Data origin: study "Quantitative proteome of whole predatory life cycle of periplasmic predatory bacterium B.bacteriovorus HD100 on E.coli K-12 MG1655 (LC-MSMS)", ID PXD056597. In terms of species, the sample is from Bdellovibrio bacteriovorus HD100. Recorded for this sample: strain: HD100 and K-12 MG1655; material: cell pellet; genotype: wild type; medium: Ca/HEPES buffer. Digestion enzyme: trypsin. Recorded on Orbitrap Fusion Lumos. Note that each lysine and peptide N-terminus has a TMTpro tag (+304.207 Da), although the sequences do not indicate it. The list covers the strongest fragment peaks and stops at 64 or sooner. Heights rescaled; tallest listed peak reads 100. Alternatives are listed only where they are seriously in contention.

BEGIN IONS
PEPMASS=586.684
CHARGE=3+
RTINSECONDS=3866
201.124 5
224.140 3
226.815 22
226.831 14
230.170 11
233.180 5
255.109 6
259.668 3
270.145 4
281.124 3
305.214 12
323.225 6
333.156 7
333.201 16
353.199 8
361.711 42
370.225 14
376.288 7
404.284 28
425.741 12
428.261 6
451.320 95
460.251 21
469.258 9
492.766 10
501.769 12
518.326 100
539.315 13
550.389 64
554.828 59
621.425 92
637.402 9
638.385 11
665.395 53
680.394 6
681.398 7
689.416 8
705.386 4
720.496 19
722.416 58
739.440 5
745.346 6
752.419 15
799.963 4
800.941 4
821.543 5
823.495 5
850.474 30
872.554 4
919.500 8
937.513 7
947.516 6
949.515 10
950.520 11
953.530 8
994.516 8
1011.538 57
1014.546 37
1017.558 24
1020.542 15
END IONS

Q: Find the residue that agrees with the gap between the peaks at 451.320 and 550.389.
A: The step is 99.069; valine (V) has residue mass 99.068 and matches it.

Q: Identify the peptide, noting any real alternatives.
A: VNFGQSTVAVK [99%]

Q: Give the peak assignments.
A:
| m/z | ion |
|---|---|
| 518.326 | b(2) |
| 451.320 | y(1) |
| 621.425 | y(3) |
| 550.389 | y(2) |
| 722.416 | b(4) |
| 665.395 | b(3) |
| 850.474 | b(5) |
| 404.284 | b(1) |
| 720.496 | y(4) |
| 1020.542 | b(7)-H2O |
| 305.214 | intact tag |
| 637.402 | a(3) |
| 919.500 | b(6)-H2O |
| 937.513 | b(6) |
| 376.288 | a(1) |
| 333.156 | internal-FGQ |
| 821.543 | y(5) |
| 201.124 | internal-TV |
| 705.386 | b(4)-NH3 |